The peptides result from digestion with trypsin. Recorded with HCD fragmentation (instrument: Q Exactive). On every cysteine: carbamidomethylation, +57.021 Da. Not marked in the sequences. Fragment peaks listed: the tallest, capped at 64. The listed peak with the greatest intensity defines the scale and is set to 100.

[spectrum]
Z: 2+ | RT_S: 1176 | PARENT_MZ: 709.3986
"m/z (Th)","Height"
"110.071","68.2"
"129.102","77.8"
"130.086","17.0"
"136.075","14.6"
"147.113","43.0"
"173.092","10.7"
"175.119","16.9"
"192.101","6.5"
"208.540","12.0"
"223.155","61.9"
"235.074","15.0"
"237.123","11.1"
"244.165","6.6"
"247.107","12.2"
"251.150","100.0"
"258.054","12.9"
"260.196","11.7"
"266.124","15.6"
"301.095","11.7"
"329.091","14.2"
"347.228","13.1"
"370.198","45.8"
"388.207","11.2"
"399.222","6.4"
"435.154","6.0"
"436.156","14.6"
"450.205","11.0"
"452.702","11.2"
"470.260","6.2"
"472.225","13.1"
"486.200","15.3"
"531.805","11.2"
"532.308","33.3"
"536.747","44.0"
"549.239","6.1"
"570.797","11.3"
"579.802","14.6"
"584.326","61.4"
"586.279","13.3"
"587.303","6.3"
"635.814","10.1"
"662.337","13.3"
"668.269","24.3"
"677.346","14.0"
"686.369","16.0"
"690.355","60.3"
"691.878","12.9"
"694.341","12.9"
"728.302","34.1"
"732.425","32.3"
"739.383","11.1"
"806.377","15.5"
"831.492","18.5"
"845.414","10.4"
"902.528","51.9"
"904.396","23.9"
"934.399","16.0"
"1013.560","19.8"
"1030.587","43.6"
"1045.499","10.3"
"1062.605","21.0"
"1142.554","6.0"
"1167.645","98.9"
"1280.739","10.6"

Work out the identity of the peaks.
147.11 [y1 +K] | 260.20 [y2 +L] | 347.23 [y3 +S] | 532.31 [y5 +GQ] | 732.43 [y7 +SI] | 831.49 [y8 +V] | 902.53 [y9 +A] | 1030.59 [y10 +Q] | 1167.65 [y11 +H] | 584.33 [y11++] | 1280.74 [y12 +L] | 251.15 [b2 +HL] | 388.21 [b3 +H] | 587.30 [b5 +QA] | 686.37 [b6 +V] | 579.80 [b11++] | 129.10 [y1-H2O] | 130.09 [y1-NH3] | 1013.56 [y10-NH3] | 370.20 [b3-H2O] | 570.80 [b11-H2O++] | 223.16 [a2] | 266.12 [int(HQ)] | 110.07 [immonium H]

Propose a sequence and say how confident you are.
HLHQAVSIGQSLK (confident)